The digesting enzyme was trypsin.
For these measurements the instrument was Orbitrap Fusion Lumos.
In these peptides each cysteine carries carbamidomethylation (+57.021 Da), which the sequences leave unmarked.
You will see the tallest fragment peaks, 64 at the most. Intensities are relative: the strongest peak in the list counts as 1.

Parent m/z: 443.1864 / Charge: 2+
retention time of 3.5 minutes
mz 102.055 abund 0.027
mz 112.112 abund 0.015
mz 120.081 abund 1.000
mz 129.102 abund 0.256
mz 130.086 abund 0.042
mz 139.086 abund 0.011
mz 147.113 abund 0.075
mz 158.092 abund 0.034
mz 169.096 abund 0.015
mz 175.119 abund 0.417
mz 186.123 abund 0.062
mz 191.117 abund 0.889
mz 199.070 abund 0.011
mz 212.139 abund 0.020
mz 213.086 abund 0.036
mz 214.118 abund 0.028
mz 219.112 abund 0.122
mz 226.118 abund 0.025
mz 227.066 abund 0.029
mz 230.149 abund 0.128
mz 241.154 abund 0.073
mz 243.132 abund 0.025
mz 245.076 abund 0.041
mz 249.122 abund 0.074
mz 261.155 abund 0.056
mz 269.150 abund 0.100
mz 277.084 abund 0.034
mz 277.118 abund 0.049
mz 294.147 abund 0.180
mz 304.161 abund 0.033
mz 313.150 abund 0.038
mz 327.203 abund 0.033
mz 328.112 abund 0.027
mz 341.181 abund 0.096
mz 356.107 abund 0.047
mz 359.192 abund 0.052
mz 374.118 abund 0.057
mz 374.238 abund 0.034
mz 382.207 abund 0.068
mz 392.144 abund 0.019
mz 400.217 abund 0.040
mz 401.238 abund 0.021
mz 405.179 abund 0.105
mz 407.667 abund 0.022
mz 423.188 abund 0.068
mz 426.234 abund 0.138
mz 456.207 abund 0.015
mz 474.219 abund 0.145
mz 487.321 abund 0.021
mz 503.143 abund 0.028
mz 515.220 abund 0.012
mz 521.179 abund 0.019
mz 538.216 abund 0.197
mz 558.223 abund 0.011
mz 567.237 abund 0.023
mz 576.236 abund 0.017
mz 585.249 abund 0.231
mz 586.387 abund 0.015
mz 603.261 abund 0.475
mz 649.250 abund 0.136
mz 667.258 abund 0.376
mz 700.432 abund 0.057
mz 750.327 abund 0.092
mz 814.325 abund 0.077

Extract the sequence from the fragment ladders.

Converting the precursor at m/z 443.1864 (2+) to neutral mass gives 884.358 Da.

In the y series, reading runs from the C-terminus and begins at water plus a proton (19.018):
y1 147.113: +128.095 = K
y2 294.147: +147.034 = M(+15.99)
y3 423.188: +129.041 = E
y4 538.216: +115.028 = D
y5 667.258: +129.042 = E
y6 814.325: +147.067 = F
The gap from the last y ion to the whole peptide (MH+) is 71.04, which corresponds to A

The peptide AFEDEM(ox)K is the match, with a theoretical mass of 884.359 Da.

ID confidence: very high, 99%
Peak identities: 102.055 (Imm-E), 120.081 (Imm-F), 129.102 (y1-H2O), 130.086 (y1-NH3), 147.113 (y1), 191.117 (a2), 219.112 (b2), 227.066 (internal-ED-H2O), 230.149 (y2-CH4SO), 245.076 (internal-ED), 277.084 (internal-EM(ox)), 277.118 (y2-NH3), 294.147 (y2), 356.107 (internal-EDE-H2O), 359.192 (y3-CH4SO), 374.118 (internal-EDE), 392.144 (internal-FED), 405.179 (y3-H2O), 407.667 (y6^2), 423.188 (y3), 474.219 (y4-CH4SO), 538.216 (y4), 603.261 (y5-CH4SO), 649.250 (y5-H2O), 667.258 (y5), 750.327 (y6-CH4SO), 814.325 (y6)